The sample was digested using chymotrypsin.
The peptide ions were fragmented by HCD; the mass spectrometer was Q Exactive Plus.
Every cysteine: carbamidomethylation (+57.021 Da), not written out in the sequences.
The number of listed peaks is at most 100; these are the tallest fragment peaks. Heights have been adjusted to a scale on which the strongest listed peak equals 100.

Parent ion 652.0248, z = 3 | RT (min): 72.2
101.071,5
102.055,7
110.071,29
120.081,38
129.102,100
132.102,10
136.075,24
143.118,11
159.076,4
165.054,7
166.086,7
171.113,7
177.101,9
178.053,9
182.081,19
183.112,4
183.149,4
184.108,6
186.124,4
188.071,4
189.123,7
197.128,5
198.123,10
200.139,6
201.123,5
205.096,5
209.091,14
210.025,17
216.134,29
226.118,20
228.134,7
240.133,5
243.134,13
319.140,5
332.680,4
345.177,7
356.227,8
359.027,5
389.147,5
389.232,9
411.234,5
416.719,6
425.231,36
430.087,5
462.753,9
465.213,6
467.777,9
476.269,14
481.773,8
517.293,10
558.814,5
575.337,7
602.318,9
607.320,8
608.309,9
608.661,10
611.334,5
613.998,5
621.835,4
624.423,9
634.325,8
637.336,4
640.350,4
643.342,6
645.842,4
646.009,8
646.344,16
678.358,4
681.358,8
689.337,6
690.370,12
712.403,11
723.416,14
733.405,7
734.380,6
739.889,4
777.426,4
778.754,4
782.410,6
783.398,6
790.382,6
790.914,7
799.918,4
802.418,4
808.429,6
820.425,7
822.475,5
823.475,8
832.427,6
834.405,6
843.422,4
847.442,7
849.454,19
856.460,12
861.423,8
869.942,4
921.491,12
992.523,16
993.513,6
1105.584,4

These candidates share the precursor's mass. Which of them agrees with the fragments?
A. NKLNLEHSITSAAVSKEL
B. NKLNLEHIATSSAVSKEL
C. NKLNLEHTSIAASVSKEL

Answer: B
Compare the matched b and y ions: 13 for A, 19 for B and 15 for C.

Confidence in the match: 99%
Assigned peaks:
b7(2+): 425.23
Imm-H: 110.07
b2-NH3: 226.12
b7: 849.45
precursor-NH3(3+): 646.34
y10: 992.52
y4: 476.27
y2-H2O: 243.13
y9: 921.49
y16(2+): 856.46
b13(2+): 690.37
b6: 712.40
y1: 132.10
b9(2+): 517.29
y3: 389.23
b11-H2O(2+): 602.32
b3: 356.23
b8(2+): 481.77
b13-H2O(2+): 681.36
SKE internal: 345.18
y7: 733.41
Imm-E: 102.06
y5: 575.34
y15-H2O(2+): 790.91
b7-NH3(2+): 416.72
y14-NH3(2+): 734.38
b7-NH3: 832.43
b10-H2O(2+): 558.81
b11(2+): 611.33
b12-H2O(2+): 645.84
y8-H2O: 802.42
y15(2+): 799.92
b14(2+): 739.89
y12(2+): 621.84